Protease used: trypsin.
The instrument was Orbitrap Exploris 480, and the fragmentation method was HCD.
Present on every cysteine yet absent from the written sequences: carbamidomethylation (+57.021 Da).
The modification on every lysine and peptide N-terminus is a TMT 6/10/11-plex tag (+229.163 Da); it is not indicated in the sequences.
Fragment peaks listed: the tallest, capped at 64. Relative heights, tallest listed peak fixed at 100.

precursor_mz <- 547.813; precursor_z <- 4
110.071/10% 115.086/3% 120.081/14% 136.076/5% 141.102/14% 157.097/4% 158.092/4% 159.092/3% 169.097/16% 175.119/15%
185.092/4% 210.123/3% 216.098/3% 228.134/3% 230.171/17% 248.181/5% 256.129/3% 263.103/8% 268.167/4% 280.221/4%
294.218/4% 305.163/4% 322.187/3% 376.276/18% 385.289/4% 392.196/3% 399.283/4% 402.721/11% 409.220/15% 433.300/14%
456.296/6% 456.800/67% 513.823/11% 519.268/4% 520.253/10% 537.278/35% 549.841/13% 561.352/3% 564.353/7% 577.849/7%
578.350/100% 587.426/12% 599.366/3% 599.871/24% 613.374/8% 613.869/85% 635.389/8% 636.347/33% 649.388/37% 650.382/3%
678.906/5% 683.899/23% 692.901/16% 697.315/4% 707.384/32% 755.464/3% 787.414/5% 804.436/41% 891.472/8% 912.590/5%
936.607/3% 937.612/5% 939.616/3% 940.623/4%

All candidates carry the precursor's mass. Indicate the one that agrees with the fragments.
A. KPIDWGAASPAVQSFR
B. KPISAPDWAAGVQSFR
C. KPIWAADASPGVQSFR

Best fit: A
Matched ions (b and y): 19 for A, 8 for B and 8 for C.

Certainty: 99%
Matched peaks: 120.081 imm F; 141.102 PA-CO internal; 157.097 SP-CO internal; 158.092 y1-NH3; 159.092 imm W; 169.097 PA internal; 175.119 y1; 185.092 SP internal; 216.098 QS internal; 228.134 VQ internal; 230.171 cleaved tag; 256.129 ASP internal; 268.167 PAV internal; 294.218 b1^2+; 305.163 y2-NH3; 322.187 y2; 392.196 y3-NH3; 399.283 b3^2+; 402.721 y7^2+; 409.220 y3; 456.800 b4^2+; 519.268 y4-H2O; 520.253 y4-NH3; 537.278 y4; 549.841 b5^2+; 578.350 b6^2+; 587.426 b1; 613.869 b7^2+; 636.347 y5; 649.388 b8^2+; 683.899 b9-H2O^2+; 692.901 b9^2+; 707.384 y6; 787.414 y7-NH3; 804.436 y7; 891.472 y8; 912.590 b4